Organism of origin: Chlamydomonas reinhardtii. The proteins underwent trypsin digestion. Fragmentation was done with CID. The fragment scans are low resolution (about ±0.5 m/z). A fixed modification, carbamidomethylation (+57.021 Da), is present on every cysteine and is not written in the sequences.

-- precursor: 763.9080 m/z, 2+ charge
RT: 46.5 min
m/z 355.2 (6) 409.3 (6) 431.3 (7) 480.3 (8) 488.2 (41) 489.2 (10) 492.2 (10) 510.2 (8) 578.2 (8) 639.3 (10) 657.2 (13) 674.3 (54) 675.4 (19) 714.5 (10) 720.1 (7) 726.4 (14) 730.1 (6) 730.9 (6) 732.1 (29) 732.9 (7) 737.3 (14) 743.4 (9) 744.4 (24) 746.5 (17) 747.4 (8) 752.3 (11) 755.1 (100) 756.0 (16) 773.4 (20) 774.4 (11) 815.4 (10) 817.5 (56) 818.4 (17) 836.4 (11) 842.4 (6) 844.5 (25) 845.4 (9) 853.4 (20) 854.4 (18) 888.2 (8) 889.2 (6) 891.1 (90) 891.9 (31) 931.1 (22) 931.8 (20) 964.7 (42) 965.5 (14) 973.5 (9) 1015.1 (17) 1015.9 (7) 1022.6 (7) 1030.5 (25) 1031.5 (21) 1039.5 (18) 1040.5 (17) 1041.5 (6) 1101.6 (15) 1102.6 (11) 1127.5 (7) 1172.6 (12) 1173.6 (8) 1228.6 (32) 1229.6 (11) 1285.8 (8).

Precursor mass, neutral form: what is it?
M = (m/z − 1.00728) × 2 = 1525.801 Da.

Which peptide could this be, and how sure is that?
QLLAAGEAVWGQQR
Confidence: 0.99

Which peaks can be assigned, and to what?
- 355.2: b3
- 409.3: b4-17
- 431.3: y3
- 480.3: b5-17
- 488.2: y4
- 489.2: y4+i
- 674.3: y5
- 675.4: y5+i
- 726.4: a8
- 737.3: b8-17
- 755.1: precursor-18^2
- 773.4: y6
- 774.4: y6+i
- 836.4: b9-17
- 844.5: y7
- 845.4: y7+i
- 853.4: b9
- 973.5: y8
- 1022.6: b10-17
- 1030.5: y9
- 1031.5: y9+i
- 1039.5: b10
- 1101.6: y10
- 1102.6: y10+i
- 1172.6: y11
- 1173.6: y11+i
- 1285.8: y12